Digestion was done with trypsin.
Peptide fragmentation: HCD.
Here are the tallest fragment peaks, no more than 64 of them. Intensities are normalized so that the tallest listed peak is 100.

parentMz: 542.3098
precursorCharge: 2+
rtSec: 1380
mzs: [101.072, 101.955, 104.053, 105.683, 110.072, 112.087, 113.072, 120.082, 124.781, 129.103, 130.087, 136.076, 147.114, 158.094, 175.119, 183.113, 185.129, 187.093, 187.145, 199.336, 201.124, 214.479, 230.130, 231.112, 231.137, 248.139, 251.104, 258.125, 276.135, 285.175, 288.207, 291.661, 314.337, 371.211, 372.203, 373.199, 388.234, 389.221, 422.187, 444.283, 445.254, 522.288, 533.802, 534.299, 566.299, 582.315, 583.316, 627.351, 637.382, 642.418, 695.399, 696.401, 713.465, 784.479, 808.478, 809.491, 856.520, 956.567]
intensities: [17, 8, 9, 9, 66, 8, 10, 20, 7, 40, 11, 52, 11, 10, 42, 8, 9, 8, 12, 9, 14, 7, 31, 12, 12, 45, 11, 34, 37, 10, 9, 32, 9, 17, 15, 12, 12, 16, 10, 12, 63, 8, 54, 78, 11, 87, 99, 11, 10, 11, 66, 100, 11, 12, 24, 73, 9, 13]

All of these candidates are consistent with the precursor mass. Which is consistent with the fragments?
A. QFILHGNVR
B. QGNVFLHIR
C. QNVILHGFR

The answer is A, QFILHGNVR.

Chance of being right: 99%
Explained peaks: [(582.315, "y5"), (110.072, "imm(H)"), (695.399, "y6"), (445.254, "y4"), (533.802, "p-17^2+"), (248.139, "a2"), (175.119, "y1"), (276.135, "b2"), (258.125, "b2-18"), (291.661, "y5^2+"), (808.478, "y7"), (120.082, "imm(F)"), (371.211, "b3-18"), (101.072, "a1"), (389.221, "b3"), (388.234, "y3"), (158.094, "y1-17"), (112.087, "imm(R-17)")]